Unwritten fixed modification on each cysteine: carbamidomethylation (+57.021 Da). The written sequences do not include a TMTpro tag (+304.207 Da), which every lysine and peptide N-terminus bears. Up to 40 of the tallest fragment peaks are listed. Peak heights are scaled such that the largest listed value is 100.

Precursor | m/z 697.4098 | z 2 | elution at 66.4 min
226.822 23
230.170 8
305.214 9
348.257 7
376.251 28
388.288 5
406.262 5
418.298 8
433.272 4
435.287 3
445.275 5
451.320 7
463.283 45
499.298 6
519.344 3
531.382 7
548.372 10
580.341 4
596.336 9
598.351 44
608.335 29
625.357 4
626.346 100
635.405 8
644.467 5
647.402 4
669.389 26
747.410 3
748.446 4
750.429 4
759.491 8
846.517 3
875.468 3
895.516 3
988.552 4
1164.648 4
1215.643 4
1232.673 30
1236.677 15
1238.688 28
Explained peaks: y5 (499.298); y7 (747.410); y8 (875.468); y9 (988.552); b1 (406.262); b2 (519.344); b3 (647.402); b4 (748.446); b5 (895.516); cleaved tag (305.214)
What it could be:
* TLQTFPGIGR - strong, 90%
PTMs: only the fixed ones
Elemental formula: C57[13C]7H105N15[15N]2O17
Bond coverage: 5 of 9
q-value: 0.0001

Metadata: Proteolytic enzyme: trypsin. Acquired on Orbitrap Fusion Lumos.